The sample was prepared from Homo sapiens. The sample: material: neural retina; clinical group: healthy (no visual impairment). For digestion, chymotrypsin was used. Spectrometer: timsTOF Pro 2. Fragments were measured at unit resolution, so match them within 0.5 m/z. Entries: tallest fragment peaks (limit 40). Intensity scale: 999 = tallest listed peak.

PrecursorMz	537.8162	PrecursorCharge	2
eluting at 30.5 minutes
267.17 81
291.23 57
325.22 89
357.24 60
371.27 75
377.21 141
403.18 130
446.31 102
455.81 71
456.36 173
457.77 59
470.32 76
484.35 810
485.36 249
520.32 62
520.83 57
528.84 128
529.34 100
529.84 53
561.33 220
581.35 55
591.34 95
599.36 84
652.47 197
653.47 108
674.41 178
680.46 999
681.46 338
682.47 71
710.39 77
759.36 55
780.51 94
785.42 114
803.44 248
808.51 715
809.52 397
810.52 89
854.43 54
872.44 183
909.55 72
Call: RITIPVQTF - 0.99
PTMs: none
Molecular formula: C50H83N13O13
Precursor error: -5.1 ppm
Share of listed intensity explained: 67%
Bond coverage: 6 of 8
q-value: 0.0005
From protein: Glial fibrillary acidic protein (GFAP, P14136)
Residues: 376-384
Neutral mass: 1073.618 Da
Stretches of unproven order: R1-T3
What each peak is: 267.17 (y2) | 291.23 (b5++) | 371.27 (b3) | 377.21 (y3-H2O) | 456.36 (a4) | 484.35 (b4) | 485.36 (b4 M+1) | 528.84 (p-H2O++) | 581.35 (b5) | 591.34 (y5) | 652.47 (a6) | 680.46 (b6) | 681.46 (b6 M+1) | 780.51 (a7) | 808.51 (b7) | 809.52 (b7 M+1) | 909.55 (b8)